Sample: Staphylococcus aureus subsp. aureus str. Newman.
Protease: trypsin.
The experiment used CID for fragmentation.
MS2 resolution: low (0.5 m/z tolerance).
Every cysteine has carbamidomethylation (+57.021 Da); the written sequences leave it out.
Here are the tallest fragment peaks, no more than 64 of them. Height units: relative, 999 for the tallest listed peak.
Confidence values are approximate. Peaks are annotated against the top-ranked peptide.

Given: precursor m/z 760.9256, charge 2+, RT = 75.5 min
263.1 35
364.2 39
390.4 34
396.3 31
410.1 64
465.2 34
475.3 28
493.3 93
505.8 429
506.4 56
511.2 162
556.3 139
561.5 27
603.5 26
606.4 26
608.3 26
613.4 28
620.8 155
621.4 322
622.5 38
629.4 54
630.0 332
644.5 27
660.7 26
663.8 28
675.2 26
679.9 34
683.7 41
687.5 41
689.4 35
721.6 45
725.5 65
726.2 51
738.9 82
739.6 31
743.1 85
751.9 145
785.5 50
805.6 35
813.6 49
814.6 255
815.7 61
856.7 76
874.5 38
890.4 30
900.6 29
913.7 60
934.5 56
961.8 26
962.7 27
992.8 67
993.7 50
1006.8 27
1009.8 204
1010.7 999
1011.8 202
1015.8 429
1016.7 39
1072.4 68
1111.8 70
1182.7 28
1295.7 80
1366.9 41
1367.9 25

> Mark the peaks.
263.1 b2
410.1 b3
493.3 b4-H2O
505.8 y10 2+
511.2 b4
556.3 y11 2+
603.5 y6-H2O
608.3 b5
621.4 y6
622.5 y6 13C
630.0 y12 2+
687.5 y13 2+
689.4 b6-H2O
751.9 p-H2O 2+
814.6 y8
815.7 y8 13C
900.6 b8
913.7 y9
1010.7 y10
1011.8 y10 13C
1111.8 y11
1182.7 b11
1295.7 b12
1366.9 b13
1367.9 b13 13C

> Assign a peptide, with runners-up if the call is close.
FDFTPVGK(+8.01)PANIAK(+8.01)
Confidence: 99%
Next best: none close

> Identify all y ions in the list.
y6, y8, y9, y10, y11, y12 and y13.

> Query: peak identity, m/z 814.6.
Peak at m/z 814.6, assigned y8: the last 8 residues (GKPANIAK), charge 1+.

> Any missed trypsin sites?
Count: 0.